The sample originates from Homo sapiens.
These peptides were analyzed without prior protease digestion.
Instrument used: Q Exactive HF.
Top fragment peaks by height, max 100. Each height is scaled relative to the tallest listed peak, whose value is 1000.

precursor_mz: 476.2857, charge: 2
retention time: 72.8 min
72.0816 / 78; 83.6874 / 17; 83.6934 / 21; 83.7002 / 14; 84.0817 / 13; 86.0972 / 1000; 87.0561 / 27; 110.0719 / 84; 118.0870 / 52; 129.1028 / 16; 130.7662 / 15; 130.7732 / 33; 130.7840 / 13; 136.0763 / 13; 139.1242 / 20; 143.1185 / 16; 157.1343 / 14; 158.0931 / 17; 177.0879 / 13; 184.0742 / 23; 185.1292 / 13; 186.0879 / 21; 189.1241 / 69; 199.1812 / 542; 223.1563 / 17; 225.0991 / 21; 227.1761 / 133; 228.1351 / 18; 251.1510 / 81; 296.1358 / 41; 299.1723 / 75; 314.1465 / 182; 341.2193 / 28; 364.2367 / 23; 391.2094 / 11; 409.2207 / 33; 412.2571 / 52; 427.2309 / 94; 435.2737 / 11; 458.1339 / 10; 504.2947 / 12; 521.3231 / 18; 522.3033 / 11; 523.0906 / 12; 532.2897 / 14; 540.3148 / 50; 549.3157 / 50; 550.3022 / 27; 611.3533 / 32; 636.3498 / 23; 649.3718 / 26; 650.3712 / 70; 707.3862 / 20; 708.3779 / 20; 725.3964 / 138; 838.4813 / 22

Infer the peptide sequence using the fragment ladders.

From precursor m/z 476.2857 and charge 2+, the neutral mass comes to 950.557 Da.

The y ladder begins at 19.018 (water plus a proton) and is read from the C-terminus:
y2 177.0879: +158.0701 = maybe A + S, or G + T; order not shown
y3 314.1465: +137.0586 = H
y4 427.2309: +113.0844 = L/I
y5 540.3148: +113.0839 = L/I
y6 611.3533: +71.0385 = A
y7 725.3964: +114.0431 = N
y8 838.4813: +113.0849 = L/I
Interval from the last y ion to the full peptide (MH+): 113.08 = L/I

Here is the b series, read from the N-terminus and starting from a proton (1.007):
b2 227.1761: +226.1688 = tentatively L/I + L/I
b3 341.2193: +114.0432 = N
b4 412.2571: +71.0378 = A

Result: LLNALLH{158.0701}, incomplete where a mass is shown. L stands for leucine or isoleucine, which have the same mass.

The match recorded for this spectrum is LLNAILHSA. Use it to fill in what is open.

SA accounts for the 158.0701 gap (calc. 158.069).
The peptide's calculated mass is 950.555 Da.

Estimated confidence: near certain, 99%
Assigned peaks: imm(L/I) 86.10; imm(N) 87.06; imm(H) 110.07; int. AI-CO 157.13; int. NA-CO 158.09; y2 177.09; int. AI 185.13; int. NA 186.09; a2 199.18; int. LH-CO 223.16; int. HS 225.10; b2 227.18; int. LN 228.14; int. LH 251.15; y3-H2O 296.14; int. LNA 299.17; y3 314.15; b3 341.22; int. ILH 364.24; y4-H2O 409.22; b4 412.26; y4 427.23; int. AILH 435.27; y5-H2O 522.30; y5 540.31; y6 611.35; y7-H2O 707.39; y7 725.40; y8 838.48